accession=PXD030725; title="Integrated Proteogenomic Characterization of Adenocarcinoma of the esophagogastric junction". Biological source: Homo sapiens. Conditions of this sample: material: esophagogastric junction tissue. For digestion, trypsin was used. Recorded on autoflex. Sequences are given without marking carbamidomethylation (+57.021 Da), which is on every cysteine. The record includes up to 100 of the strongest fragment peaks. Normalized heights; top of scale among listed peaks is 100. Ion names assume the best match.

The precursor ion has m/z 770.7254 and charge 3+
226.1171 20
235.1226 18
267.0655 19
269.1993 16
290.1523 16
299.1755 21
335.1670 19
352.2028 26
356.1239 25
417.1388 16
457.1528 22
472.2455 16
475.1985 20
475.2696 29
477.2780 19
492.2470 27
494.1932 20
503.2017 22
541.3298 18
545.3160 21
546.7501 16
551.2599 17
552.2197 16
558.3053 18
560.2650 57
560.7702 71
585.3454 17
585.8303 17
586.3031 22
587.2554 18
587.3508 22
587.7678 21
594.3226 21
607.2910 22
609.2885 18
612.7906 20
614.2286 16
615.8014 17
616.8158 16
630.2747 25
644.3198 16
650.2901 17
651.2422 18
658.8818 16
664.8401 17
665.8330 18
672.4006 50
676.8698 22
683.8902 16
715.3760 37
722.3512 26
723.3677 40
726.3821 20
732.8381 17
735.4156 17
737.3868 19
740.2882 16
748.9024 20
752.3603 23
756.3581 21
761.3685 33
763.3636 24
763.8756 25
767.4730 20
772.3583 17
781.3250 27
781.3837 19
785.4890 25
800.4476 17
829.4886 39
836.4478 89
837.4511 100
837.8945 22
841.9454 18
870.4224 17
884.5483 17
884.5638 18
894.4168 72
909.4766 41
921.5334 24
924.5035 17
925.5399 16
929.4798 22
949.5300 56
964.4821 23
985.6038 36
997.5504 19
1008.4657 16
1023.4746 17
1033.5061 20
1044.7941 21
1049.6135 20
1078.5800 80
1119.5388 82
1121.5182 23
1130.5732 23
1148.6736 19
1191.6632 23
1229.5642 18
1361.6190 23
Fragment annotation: b(8)++ (475.27); y(9)-H2O++ (551.26); y(9)++ (560.27); y(9)++ isotope (560.77); b(5) (594.32); y(10)++ (616.82); y(5) (650.29); b(6) (723.37); y(6) (781.33); b(7) (836.45); y(7) (894.42); a(8) (921.53); b(8) (949.53); b(9) (1078.58); y(9) (1119.54); b(10) (1191.66)
Peptide call: HTEILEILEIPQLMDTCVR (very strong)
Mods: only the fixed ones
Elemental formula: C100H168N26O32S2
Precursor mass error: -9.3 ppm
Cleavages seen: 9 of 18
Protein: Conserved oligomeric Golgi complex subunit 8 (COG8, Q96MW5)
Protein's organism: Homo sapiens
Neutral mass: 2309.154 Da